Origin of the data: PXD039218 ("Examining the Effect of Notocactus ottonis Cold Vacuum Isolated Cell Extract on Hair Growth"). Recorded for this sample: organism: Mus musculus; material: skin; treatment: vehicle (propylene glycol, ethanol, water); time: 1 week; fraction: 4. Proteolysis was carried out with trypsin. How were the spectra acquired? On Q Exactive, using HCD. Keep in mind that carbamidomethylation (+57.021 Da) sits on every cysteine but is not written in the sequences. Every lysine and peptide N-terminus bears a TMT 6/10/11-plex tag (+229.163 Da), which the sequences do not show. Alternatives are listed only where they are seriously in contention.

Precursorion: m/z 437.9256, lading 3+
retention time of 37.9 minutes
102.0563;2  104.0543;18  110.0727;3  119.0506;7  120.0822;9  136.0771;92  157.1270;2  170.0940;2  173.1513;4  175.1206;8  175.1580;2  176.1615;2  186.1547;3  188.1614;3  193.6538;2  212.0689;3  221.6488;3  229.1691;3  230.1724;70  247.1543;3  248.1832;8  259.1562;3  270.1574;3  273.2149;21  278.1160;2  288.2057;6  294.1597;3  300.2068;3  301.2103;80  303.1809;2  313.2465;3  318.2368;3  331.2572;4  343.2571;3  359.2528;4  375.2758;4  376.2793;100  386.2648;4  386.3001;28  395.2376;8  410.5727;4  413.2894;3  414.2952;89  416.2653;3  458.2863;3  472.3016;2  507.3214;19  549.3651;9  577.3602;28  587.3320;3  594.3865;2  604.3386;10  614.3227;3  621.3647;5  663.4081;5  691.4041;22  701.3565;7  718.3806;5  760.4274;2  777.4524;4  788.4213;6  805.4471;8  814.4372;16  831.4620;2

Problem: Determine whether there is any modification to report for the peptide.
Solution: The answer is no.

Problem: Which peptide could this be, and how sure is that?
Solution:
  AIYNNMK	99%

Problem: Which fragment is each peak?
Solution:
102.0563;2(n/a)  104.0543;18(Imm-M)  110.0727;3(n/a)  119.0506;7(n/a)  120.0822;9(n/a)  136.0771;92(Imm-Y)  157.1270;2(n/a)  170.0940;2(n/a)  173.1513;4(n/a)  175.1206;8(n/a)  175.1580;2(n/a)  176.1615;2(n/a)  186.1547;3(n/a)  188.1614;3(n/a)  193.6538;2(n/a)  212.0689;3(n/a)  221.6488;3(n/a)  229.1691;3(n/a)  230.1724;70(tag ion)  247.1543;3(n/a)  248.1832;8(n/a)  259.1562;3(n/a)  270.1574;3(n/a)  273.2149;21(a1)  278.1160;2(internal YN)  288.2057;6(n/a)  294.1597;3(n/a)  300.2068;3(n/a)  301.2103;80(b1)  303.1809;2(n/a)  313.2465;3(n/a)  318.2368;3(n/a)  331.2572;4(n/a)  343.2571;3(n/a)  359.2528;4(y1-NH3)  375.2758;4(n/a)  376.2793;100(y1)  386.2648;4(n/a)  386.3001;28(a2)  395.2376;8(n/a)  410.5727;4(n/a)  413.2894;3(n/a)  414.2952;89(b2)  416.2653;3(n/a)  458.2863;3(n/a)  472.3016;2(n/a)  507.3214;19(y2)  549.3651;9(a3)  577.3602;28(b3)  587.3320;3(n/a)  594.3865;2(n/a)  604.3386;10(y3-NH3)  614.3227;3(n/a)  621.3647;5(y3)  663.4081;5(a4)  691.4041;22(b4)  701.3565;7(n/a)  718.3806;5(y4-NH3)  760.4274;2(n/a)  777.4524;4(a5)  788.4213;6(b5-NH3)  805.4471;8(b5)  814.4372;16(n/a)  831.4620;2(n/a)